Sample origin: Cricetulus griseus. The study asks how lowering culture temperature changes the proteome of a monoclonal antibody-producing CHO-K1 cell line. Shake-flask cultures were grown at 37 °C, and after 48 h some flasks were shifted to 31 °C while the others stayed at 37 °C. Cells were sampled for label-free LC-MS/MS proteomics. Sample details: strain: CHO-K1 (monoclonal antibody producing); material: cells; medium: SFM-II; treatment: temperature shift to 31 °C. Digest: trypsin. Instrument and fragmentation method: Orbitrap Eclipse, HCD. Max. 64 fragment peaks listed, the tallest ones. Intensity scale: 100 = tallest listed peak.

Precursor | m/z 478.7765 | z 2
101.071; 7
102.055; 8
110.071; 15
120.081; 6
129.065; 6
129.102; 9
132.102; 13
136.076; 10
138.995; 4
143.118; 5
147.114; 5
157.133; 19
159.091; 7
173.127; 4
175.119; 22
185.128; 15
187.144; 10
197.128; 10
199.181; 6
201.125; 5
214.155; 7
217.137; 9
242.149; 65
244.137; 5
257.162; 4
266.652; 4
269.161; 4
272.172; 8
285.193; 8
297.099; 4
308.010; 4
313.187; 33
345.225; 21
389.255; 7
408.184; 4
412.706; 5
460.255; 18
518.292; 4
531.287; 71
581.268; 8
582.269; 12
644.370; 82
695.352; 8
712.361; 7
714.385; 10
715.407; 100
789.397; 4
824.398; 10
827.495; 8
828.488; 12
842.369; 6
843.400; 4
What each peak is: 101.071 = a2, 129.065 = b2, 157.133 = int. AI-CO, 175.119 = y1, 185.128 = int. AI, 214.155 = a3, 242.149 = b3, 257.162 = y2-NH3, 285.193 = a4, 313.187 = b4, 345.225 = y3, 460.255 = y4, 531.287 = y5, 644.370 = y6, 715.407 = y7, 828.488 = y8
Candidate: GAIAIADAVR, probability 0.99
Mods: none
Calculated monoisotopic mass: 955.5451 Da
Precursor mass error: -6.9 ppm
Precursor neutral mass: 955.538 Da
Residues whose order the peaks leave open: G1-A2, A8-V9